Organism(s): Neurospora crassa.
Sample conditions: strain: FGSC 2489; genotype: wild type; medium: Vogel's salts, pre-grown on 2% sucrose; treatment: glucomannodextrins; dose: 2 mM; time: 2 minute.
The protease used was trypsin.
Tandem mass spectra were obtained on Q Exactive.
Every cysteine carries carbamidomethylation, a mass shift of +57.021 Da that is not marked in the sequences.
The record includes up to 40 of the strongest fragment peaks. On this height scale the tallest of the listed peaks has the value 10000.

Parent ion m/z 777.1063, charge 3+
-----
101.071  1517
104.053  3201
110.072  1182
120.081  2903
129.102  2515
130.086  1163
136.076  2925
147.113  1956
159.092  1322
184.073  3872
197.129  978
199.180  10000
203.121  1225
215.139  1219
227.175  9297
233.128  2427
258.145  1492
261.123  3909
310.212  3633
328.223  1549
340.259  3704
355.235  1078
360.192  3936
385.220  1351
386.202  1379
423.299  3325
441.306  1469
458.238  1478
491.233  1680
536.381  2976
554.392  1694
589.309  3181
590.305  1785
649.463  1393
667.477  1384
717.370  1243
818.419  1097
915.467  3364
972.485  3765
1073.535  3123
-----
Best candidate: IILLTLPYVMVTGPTQWQQK
Probability correct: 0.98
Next best: none
Modifications: none
Precursor mass error: +2.4 ppm
Intensity explained: 87%
Cleavages seen: 11 of 19
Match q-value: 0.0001
Observed mass: 2328.297 Da
Residues the ladder does not order: L4-T5, P7-V11, W17-Q19
Peak annotations: 147.113 [y1]; 589.309 [y4]; 717.370 [y5]; 818.419 [y6]; 915.467 [y7]; 458.238 [y7(2+)]; 972.485 [y8]; 1073.535 [y9]; 227.175 [b2]; 340.259 [b3]; 554.392 [b5]; 667.477 [b6]; 129.102 [y1-H2O]; 130.086 [y1-NH3]; 258.145 [y2-NH3]; 385.220 [y3-H2O]; 386.202 [y3-NH3]; 536.381 [b5-H2O]; 649.463 [b6-H2O]; 199.180 [a2]; 197.129 [int LT-H2O]; 215.139 [int LT]; 233.128 [int PY-CO]; 261.123 [int PY]; 310.212 [int LLT-H2O]; 328.223 [int LLT]; 360.192 [int PYV]; 441.306 [int ILLT]; 491.233 [int PYVM]; 590.305 [int PYVMV]; 101.071 [imm. Q]; 104.053 [imm. M]; 136.076 [imm. Y]; 159.092 [imm. W]